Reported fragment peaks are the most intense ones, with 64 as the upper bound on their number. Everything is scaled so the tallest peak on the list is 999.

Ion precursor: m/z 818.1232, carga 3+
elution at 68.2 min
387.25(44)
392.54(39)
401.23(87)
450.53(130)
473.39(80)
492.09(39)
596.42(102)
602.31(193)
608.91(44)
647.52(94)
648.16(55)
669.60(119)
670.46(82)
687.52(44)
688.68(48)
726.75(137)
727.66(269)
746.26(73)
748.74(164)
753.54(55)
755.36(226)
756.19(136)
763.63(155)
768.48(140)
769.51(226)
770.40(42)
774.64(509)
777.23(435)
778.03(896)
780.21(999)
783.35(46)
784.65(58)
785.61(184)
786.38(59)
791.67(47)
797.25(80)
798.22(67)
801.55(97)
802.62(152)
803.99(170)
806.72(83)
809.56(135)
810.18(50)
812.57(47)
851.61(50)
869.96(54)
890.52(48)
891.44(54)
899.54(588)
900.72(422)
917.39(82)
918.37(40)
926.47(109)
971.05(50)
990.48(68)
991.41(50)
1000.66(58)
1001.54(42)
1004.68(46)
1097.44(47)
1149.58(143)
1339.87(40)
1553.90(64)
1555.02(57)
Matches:
  [+229.1629]-K[+229.1629]TLPSGC[+45.9877]FNTPSIEK[+229.1629]P, probability 0.99
Calculated mass: 2451.3474 Da
Explained intensity: 53%
Backbone bonds with an ion: 9 of 15
Observed mass: 2451.348 Da
Labelled peaks: b3++ 401.23, y2 473.39, b7++ 596.42, y3 602.31, b9++ 726.75, b10-H2O++ 768.48, b10++ 777.23, y12++ 778.03, b15+++ 780.21, b3 801.55, y5 802.62, y6 899.54, y6 M+1 900.72, b13-H2O++ or b13-NH3++ 917.39, b13++ 926.47, b14++ 990.48, y7 1000.66, y7 M+1 1001.54, b10 1553.90, b10 M+1 1555.02

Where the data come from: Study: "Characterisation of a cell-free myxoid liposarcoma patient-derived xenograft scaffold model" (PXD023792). The sample was sourced from Homo sapiens. Decellularised scaffolds were homogenised, lysed in SDS/TEAB, reduced, alkylated (MMTS) and trypsin-digested by FASP, then TMT-labelled and analysed by LC-MS/MS on an Orbitrap Fusion. Sample conditions: material: decellularised tumour scaffold; clinical group: myxoid liposarcoma. Proteolytic enzyme: trypsin. Precursors were fragmented using CID; instrument: Orbitrap Fusion. Fragment masses are of low resolution, good to about 0.5 m/z.